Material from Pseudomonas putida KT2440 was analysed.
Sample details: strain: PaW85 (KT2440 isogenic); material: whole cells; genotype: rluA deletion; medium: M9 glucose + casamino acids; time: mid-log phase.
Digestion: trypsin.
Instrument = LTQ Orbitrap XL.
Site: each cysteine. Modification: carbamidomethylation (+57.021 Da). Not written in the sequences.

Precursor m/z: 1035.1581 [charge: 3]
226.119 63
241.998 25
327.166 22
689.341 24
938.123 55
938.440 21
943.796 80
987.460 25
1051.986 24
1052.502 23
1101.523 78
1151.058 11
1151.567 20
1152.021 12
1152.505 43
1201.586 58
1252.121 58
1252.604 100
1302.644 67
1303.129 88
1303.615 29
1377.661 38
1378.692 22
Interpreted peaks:
  1377.66 y12
  689.34 y12²⁺
  987.46 y18²⁺
  1051.99 y19²⁺ +E
  1101.52 y20²⁺ +V
  1151.06 y21²⁺ +V
  1201.59 y22²⁺ +T
  1252.12 y23²⁺ +T
  1302.64 y24²⁺ +T
  943.80 y26³⁺ +PQ
  1303.62 y11-NH3
  226.12 int(PQ)
  327.17 int(PQT)
  1151.57 y21²⁺ iso1
Proposed sequence: (-17.03)-QYPQTTTVVEGHTDSVGPDAYNQKLSER (very likely)
Molecular formula: C133H203N37O49 | Calculated monoisotopic mass: 3102.4530 Da | Mass error: -0.2 ppm | From protein: Outer membrane porin F (oprF, Q88L46) | Measured neutral mass: 3102.452 Da | Stretches of unproven order: Q1-Y2, P3-Q4, G11-V16, G17-R28